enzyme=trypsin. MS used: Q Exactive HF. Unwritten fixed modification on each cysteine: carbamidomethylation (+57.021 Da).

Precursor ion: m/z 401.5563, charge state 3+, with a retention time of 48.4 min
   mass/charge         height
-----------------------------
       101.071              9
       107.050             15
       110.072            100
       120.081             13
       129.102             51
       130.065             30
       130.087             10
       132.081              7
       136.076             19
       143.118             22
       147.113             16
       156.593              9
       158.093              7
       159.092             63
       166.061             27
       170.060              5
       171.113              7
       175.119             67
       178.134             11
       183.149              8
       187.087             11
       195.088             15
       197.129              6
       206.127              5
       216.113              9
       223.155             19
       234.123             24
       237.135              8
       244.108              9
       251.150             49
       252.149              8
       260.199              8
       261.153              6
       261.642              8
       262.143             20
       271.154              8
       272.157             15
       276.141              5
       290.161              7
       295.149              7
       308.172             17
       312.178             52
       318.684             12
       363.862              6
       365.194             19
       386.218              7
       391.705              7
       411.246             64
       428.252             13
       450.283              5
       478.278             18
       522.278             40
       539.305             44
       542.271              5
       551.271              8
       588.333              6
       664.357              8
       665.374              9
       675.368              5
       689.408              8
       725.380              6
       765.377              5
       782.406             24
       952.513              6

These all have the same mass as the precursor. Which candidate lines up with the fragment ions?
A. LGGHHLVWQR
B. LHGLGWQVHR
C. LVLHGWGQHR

LHGLGWQVHR (B).

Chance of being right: 99%
Peaks accounted for: 110.072 -> imm. H; 175.119 -> y_1; 411.246 -> y_3; 159.092 -> imm. W; 312.178 -> y_2; 251.150 -> b_2; 539.305 -> y_4; 522.278 -> y_4-NH3; 782.406 -> y_6; 143.118 -> int(GL-CO); 365.194 -> int(QVH); 223.155 -> a_2; 478.278 -> b_5; 308.172 -> b_3; 195.088 -> int(HG); 101.071 -> imm. Q; 156.593 -> y_2++; 216.113 -> int(GW-CO); 244.108 -> int(GW); 551.271 -> int(WQVH); 261.642 -> y_4-NH3++; 237.135 -> int(VH); 664.357 -> b_6; 171.113 -> int(GL); 295.149 -> y_2-NH3; 158.093 -> y_1-NH3; 391.705 -> y_6++; 290.161 -> b_3-H2O; 725.380 -> y_5; 952.513 -> y_8; 363.862 -> y_9+++; 206.127 -> y_3++; 450.283 -> a_5; 765.377 -> y_6-NH3